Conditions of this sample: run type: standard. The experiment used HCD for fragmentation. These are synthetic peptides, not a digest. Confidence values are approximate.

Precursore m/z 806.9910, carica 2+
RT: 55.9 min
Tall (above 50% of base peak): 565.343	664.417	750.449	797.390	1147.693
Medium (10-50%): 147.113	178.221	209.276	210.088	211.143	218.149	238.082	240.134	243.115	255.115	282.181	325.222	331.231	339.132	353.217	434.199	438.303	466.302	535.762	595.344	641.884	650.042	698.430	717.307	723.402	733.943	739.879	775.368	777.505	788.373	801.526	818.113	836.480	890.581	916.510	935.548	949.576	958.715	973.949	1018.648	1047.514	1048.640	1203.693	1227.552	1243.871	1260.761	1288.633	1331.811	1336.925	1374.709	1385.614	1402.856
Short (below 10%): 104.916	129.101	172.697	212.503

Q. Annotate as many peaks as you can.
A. y1 (147.113) | y2 (218.149) | y3 (331.231) | y5 (565.343) | y6 (664.417) | y7 (777.505) | y8 (890.581) | y9 (1018.648) | y10 (1147.693) | y11 (1260.761) | y12 (1331.811) | y13 (1402.856) | y14++ (750.449) | b2 (211.143) | b3 (282.181) | b4 (353.217) | b5 (466.302) | b6 (595.344) | b7 (723.402) | b8 (836.480) | b9 (949.576) | b10 (1048.640) | b12++ (641.884) | b13++ (698.430) | b14++ (733.943) | y1-H2O (129.101) | a4 (325.222) | a5 (438.303) | int. PAA (240.134)

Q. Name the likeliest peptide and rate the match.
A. LPAAIEQLIVPHLAK - 99%

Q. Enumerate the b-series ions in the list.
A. b2, b3, b4, b5, b6, b7, b8, b9, b10, b12, b13 and b14.

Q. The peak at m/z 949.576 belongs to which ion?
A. m/z 949.576, ion b9, the first 9 residues (LPAAIEQLI), charge 1+.

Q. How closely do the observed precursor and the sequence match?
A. m/z (calc) = 806.9929; error = -2.3 ppm.

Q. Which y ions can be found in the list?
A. y1, y2, y3, y5, y6, y7, y8, y9, y10, y11, y12, y13 and y14.